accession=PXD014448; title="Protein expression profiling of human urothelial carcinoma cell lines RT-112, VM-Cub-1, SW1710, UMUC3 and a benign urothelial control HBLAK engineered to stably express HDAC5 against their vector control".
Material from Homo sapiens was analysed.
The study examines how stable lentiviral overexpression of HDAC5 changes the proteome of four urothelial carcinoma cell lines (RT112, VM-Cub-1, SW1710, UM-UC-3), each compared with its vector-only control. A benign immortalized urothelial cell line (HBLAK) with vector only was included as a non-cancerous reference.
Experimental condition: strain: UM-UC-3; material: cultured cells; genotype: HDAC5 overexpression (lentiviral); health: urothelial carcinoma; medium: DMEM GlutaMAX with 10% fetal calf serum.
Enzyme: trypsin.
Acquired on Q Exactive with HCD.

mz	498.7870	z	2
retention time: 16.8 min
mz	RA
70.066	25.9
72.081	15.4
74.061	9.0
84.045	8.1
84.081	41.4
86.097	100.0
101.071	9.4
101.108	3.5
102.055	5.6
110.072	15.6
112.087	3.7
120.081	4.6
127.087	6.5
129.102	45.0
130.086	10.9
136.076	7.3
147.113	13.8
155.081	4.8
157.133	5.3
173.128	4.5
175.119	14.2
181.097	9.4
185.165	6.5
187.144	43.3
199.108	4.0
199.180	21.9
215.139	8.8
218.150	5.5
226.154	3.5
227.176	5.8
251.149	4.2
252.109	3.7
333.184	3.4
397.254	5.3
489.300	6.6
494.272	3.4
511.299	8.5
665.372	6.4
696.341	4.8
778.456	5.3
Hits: unknown
Neutral mass: 995.559 Da